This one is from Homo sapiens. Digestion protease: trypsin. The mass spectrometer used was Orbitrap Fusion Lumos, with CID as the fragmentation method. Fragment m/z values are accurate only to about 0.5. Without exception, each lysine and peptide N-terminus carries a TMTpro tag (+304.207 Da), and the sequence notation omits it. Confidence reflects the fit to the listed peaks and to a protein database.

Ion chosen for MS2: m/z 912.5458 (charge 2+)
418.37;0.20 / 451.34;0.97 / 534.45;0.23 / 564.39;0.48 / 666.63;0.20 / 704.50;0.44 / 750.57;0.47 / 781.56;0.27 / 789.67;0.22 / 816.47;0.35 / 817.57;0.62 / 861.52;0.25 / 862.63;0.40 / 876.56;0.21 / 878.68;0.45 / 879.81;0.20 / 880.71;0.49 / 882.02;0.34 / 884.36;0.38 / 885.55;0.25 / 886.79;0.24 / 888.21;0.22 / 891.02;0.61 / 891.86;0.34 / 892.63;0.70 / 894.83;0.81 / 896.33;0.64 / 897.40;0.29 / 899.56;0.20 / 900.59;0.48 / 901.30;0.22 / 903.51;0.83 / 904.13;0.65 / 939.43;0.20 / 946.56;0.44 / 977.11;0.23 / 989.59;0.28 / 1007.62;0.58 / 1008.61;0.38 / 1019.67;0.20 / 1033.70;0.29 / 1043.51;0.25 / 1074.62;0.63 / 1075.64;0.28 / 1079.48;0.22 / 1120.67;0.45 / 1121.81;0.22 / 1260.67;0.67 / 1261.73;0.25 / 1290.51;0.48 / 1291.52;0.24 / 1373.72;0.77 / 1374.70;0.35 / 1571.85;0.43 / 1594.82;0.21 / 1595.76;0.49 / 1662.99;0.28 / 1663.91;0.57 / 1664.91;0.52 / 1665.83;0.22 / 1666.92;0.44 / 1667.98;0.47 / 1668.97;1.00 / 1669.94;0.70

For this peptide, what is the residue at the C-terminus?
Lysine, written K.

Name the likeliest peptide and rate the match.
{"GTAGLLEQWLK": 0.99}

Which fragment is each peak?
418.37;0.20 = n/a / 451.34;0.97 = y1 / 534.45;0.23 = b3 / 564.39;0.48 = y2 / 666.63;0.20 = n/a / 704.50;0.44 = b5 / 750.57;0.47 = y3 / 781.56;0.27 = n/a / 789.67;0.22 = n/a / 816.47;0.35 = n/a / 817.57;0.62 = b6 / 861.52;0.25 = y4-NH3 / 862.63;0.40 = n/a / 876.56;0.21 = n/a / 878.68;0.45 = y4 / 879.81;0.20 = y4 iso1 / 880.71;0.49 = n/a / 882.02;0.34 = n/a / 884.36;0.38 = n/a / 885.55;0.25 = n/a / 886.79;0.24 = n/a / 888.21;0.22 = n/a / 891.02;0.61 = n/a / 891.86;0.34 = n/a / 892.63;0.70 = n/a / 894.83;0.81 = n/a / 896.33;0.64 = n/a / 897.40;0.29 = n/a / 899.56;0.20 = n/a / 900.59;0.48 = n/a / 901.30;0.22 = n/a / 903.51;0.83 = prec-H2O 2+ / 904.13;0.65 = n/a / 939.43;0.20 = n/a / 946.56;0.44 = b7 / 977.11;0.23 = n/a / 989.59;0.28 = y5-H2O / 1007.62;0.58 = y5 / 1008.61;0.38 = y5 iso1 / 1019.67;0.20 = n/a / 1033.70;0.29 = n/a / 1043.51;0.25 = n/a / 1074.62;0.63 = b8 / 1075.64;0.28 = b8 iso1 / 1079.48;0.22 = n/a / 1120.67;0.45 = y6 / 1121.81;0.22 = y6 iso1 / 1260.67;0.67 = b9 / 1261.73;0.25 = b9 iso1 / 1290.51;0.48 = n/a / 1291.52;0.24 = n/a / 1373.72;0.77 = b10 / 1374.70;0.35 = b10 iso1 / 1571.85;0.43 = n/a / 1594.82;0.21 = n/a / 1595.76;0.49 = n/a / 1662.99;0.28 = n/a / 1663.91;0.57 = n/a / 1664.91;0.52 = n/a / 1665.83;0.22 = n/a / 1666.92;0.44 = n/a / 1667.98;0.47 = n/a / 1668.97;1.00 = n/a / 1669.94;0.70 = n/a

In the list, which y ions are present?
y1, y2, y3, y4, y5 and y6.